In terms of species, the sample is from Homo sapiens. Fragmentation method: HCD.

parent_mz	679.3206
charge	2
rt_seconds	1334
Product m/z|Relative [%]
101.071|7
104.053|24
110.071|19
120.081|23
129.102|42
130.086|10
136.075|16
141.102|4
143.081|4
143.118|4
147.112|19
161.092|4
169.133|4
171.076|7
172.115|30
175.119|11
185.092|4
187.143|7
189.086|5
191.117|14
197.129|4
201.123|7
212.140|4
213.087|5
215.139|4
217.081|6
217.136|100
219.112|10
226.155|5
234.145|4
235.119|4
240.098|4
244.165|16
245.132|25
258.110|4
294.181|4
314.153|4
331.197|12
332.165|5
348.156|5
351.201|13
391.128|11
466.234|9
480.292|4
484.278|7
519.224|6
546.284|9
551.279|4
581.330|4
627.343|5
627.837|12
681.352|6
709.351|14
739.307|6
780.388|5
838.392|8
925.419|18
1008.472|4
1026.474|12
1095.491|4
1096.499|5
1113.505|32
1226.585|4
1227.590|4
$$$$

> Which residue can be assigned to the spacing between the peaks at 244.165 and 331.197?
The gap equals 87.032 and corresponds to serine (S), which has a residue mass of 87.032.

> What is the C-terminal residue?
K = lysine.

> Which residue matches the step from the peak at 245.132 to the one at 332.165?
Taking the difference yields 87.033, in agreement with serine (S), residue mass 87.032.

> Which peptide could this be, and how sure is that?
MLSTSEYSQSPK
Confidence in the match: confident

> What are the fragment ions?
{"101.07": "imm Q", "104.05": "imm M", "129.10": "y1-H2O+", "130.09": "y1-NH3+", "136.08": "imm Y", "147.11": "y1+", "161.09": "internal ST-CO", "171.08": "internal ST-H2O", "185.09": "internal SP", "189.09": "internal ST", "201.12": "internal LS", "217.08": "internal SE", "217.14": "a2+", "226.16": "y2-H2O+", "244.17": "y2+", "245.13": "b2+", "314.15": "b3-H2O+", "331.20": "y3+", "332.17": "b3+", "546.28": "y5+", "709.35": "y6+", "838.39": "y7+", "925.42": "y8+", "1026.47": "y9+", "1095.49": "y10-H2O+", "1096.50": "y10-H2O+ isotope", "1113.51": "y10+", "1226.59": "y11+", "1227.59": "y11+ isotope"}

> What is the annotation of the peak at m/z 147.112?
m/z 147.112, ion y1+, the last residue (K), charge 1+.

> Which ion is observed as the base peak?
For m/z 217.136, the assignment is a2+: the first 2 residues (ML), charge 1+, minus CO.

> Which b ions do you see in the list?
b2 and b3.